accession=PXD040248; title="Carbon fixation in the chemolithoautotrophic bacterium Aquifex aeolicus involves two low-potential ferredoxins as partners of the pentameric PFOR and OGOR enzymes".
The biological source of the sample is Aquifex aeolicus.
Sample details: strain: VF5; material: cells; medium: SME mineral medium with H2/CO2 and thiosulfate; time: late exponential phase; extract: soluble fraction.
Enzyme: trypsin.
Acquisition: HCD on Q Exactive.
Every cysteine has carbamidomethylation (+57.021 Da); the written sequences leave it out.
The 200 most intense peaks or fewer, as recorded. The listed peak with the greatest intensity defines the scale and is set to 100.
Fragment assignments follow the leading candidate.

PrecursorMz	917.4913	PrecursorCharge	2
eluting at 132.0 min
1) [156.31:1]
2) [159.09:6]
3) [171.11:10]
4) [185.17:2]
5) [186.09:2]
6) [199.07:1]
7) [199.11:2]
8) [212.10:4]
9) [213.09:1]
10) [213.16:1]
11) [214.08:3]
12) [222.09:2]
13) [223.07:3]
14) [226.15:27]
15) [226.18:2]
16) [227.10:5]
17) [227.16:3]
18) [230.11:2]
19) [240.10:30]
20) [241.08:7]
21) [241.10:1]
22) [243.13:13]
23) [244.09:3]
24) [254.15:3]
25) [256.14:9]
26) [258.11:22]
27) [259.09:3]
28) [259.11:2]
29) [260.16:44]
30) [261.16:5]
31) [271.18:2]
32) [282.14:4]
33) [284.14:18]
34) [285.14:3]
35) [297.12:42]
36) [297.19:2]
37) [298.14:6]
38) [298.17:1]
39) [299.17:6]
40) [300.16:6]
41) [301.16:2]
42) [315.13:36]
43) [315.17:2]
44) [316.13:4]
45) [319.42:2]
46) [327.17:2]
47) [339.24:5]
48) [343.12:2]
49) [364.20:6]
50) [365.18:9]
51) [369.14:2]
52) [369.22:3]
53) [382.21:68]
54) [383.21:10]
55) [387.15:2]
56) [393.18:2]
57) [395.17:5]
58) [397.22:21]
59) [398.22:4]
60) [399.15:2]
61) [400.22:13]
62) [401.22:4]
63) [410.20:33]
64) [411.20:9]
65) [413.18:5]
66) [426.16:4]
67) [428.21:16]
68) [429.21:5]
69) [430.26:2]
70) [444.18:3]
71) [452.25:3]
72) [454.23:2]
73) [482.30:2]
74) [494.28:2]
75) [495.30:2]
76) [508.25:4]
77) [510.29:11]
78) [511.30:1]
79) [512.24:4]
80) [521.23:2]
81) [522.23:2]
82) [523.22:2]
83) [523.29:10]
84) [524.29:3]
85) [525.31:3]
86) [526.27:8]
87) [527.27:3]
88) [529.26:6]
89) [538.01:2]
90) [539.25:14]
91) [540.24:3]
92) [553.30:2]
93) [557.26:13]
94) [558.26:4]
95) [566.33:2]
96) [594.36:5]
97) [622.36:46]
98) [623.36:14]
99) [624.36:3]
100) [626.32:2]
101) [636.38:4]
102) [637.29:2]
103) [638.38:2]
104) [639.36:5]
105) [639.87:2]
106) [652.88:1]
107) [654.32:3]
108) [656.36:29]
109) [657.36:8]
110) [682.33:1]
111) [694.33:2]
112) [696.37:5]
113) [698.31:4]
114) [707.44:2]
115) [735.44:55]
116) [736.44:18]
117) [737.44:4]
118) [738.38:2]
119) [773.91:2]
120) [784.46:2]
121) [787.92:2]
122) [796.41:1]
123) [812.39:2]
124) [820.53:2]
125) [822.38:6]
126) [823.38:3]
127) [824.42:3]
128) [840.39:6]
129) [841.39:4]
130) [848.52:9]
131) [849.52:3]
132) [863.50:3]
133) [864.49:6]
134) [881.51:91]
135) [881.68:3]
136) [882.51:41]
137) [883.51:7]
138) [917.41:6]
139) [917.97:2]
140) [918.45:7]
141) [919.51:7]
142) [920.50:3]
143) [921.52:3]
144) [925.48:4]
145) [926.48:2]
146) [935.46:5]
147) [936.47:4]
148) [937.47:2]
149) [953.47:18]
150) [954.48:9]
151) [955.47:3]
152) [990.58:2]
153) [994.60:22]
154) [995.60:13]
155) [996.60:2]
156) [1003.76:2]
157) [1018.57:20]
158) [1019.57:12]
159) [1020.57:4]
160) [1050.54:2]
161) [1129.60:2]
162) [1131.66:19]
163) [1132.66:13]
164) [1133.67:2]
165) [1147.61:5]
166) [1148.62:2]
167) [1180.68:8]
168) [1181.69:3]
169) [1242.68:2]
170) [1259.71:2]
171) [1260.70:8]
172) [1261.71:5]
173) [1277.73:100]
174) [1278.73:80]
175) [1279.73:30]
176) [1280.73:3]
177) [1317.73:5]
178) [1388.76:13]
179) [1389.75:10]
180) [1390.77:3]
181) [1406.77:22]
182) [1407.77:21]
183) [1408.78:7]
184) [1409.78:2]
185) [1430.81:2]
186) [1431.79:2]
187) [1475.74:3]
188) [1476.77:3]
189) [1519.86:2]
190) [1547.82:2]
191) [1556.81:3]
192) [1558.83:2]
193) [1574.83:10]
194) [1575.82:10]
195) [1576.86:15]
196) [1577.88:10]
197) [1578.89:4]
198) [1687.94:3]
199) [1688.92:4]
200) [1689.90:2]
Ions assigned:
260.16: y2
430.26: y4
656.36: y6
784.46: y7
881.51: y8
994.60: y9
1180.68: y10
1277.73: y11
639.36: y11++
1406.77: y12
1519.86: y13
1576.86: y14
258.11: b2
315.13: b3
428.21: b4
557.26: b5
654.32: b6
840.39: b7
953.47: b8
1050.54: b9
1475.74: b13
738.38: b13++
1574.83: b14
787.92: b14++
243.13: y2-NH3
863.50: y8-H2O
864.49: y8-NH3
1259.71: y11-H2O
1260.70: y11-NH3
1388.76: y12-H2O
240.10: b2-H2O
241.08: b2-NH3
297.12: b3-H2O
410.20: b4-H2O
539.25: b5-H2O
637.29: b6-NH3
822.38: b7-H2O
935.46: b8-H2O
1556.81: b14-H2O
230.11: a2
400.22: a4
529.26: a5
626.32: a6
812.39: a7
925.48: a8
171.11: internal GI
185.17: internal VL-CO
186.09: internal QG
199.11: internal EP-CO
213.16: internal VL
226.15: internal PK
227.10: internal EP
256.14: internal PW-CO
282.14: internal GIE-H2O
284.14: internal PW
298.14: internal PEA
299.17: internal QGI
300.16: internal GIE
339.24: internal LPK
395.17: internal EPW-H2O
413.18: internal EPW
452.25: internal PKPE
510.29: internal PEAVL
523.29: internal PKPEA
526.27: internal IEPW
622.36: internal PKPEAV
159.09: immonium W
227.16: internal PK M+1
241.10: b2-H2O M+1
259.11: b2 M+1
261.16: y2 M+1
285.14: internal PW M+1
316.13: b3 M+1
401.22: a4 M+1
411.20: b4-H2O M+1
511.30: internal PEAVL M+1
524.29: internal PKPEA M+1
527.27: internal IEPW M+1
558.26: b5 M+1
623.36: internal PKPEAV M+1
624.36: internal PKPEAV M+2
657.36: y6 M+1
841.39: b7 M+1
882.51: y8 M+1
883.51: y8 M+2
926.48: a8 M+1
936.47: b8-H2O M+1
937.47: b8-H2O M+2
954.48: b8 M+1
955.47: b8 M+2
995.60: y9 M+1
996.60: y9 M+2
1181.69: y10 M+1
1261.71: y11-NH3 M+1
1278.73: y11 M+1
1279.73: y11 M+2
1280.73: y11 M+3
1389.75: y12-H2O M+1
1390.77: y12-H2O M+2
1407.77: y12 M+1
1408.78: y12 M+2
1409.78: y12 M+3
1575.82: b14 M+1
1577.88: y14 M+1
1578.89: y14 M+2
Best match: EQGIEPWLPKPEAVLQ (confidence 99%)
Modifications: none; Calculated mass: 1832.9672 Da; Precursor mass error: +0.4 ppm; Explained intensity: 72%; Backbone bonds with an ion: 12 of 15; From protein: Ferredoxin oxidoreductase gamma subunit (forG1, O67256); Precursor neutral mass: 1832.968 Da; Stretches of unproven order: E1-Q2, P11-E12, L15-Q16